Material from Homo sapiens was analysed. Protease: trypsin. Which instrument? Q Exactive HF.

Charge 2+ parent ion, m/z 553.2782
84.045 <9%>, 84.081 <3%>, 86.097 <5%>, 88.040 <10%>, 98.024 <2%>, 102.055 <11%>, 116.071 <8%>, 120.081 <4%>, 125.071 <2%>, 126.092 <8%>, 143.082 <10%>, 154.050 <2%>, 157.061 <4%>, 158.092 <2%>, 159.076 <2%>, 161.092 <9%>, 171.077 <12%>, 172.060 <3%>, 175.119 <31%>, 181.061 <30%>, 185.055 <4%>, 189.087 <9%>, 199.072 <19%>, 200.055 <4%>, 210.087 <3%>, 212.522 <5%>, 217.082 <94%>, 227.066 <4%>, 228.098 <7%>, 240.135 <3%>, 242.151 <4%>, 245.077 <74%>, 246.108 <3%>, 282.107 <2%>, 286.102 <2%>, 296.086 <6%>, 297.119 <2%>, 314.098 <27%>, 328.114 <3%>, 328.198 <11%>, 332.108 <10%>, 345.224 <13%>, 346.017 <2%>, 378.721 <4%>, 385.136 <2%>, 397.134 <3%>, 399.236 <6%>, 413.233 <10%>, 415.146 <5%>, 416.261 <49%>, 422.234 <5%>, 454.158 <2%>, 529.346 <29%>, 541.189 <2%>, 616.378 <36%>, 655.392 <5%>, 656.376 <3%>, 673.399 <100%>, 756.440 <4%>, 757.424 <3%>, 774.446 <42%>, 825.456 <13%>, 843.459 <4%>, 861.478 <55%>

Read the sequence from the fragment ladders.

Neutral mass 1104.542 Da (precursor m/z 553.2782, 2+).

Reading from the C-terminal end, the y series starts at water plus a proton (19.018):
y1 175.119: +156.101 = R
y? 345.224: +170.105 = a gap (could be A + V, or G + L/I, in either order)
y? 416.261: +71.037 = A
y? 529.346: +113.085 = L/I
y? 616.378: +87.032 = S
y? 673.399: +57.021 = G
y? 774.446: +101.047 = T
y? 861.478: +87.032 = S
Taking the last y ion from MH+ leaves 244.07 = a gap (could be D + E, or M(+15.99) + P, in either order)

Reading from the N-terminal end, the b series starts at a proton (1.007):
b2 245.077: +244.070 = a gap (could be D + E, or M(+15.99) + P, in either order)
b3 332.108: +87.031 = S

These singly charged ions give only part of the sequence: (244.070 Da)STGSLA(170.105 Da)R. Each L may be isoleucine.

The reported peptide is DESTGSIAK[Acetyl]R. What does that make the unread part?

DE weighs 244.070, for the gap of 244.070.
K[Acetyl] weighs 170.106, for the gap of 170.105.
Whole peptide: calculated 1104.541 Da, measured 1104.542.

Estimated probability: 99%
Fragment matches: 673.40 y6, 217.08 a2, 245.08 b2, 861.48 y8, 416.26 y3, 774.45 y7, 616.38 y5, 175.12 y1, 529.35 y4, 314.10 b3-H2O, 345.22 y2, 171.08 int(ST-H2O), 328.20 y2-NH3, 102.06 imm E, 332.11 b3, 88.04 a1, 161.09 int(ST-CO), 84.05 imm E-H2O, 189.09 int(ST), 126.09 imm K(ac)-NH3, 228.10 int(STG-H2O), 399.24 y3-NH3, 415.15 b4-H2O, 655.39 y6-H2O, 86.10 imm L/I, 422.23 y8-H2O++, 242.15 int(AK[Acetyl]), 756.44 y7-H2O, 378.72 y7-H2O++, 227.07 b2-H2O, 656.38 y6-NH3, 757.42 y7-NH3, 246.11 int(STG), 158.09 y1-NH3, 159.08 int(TG)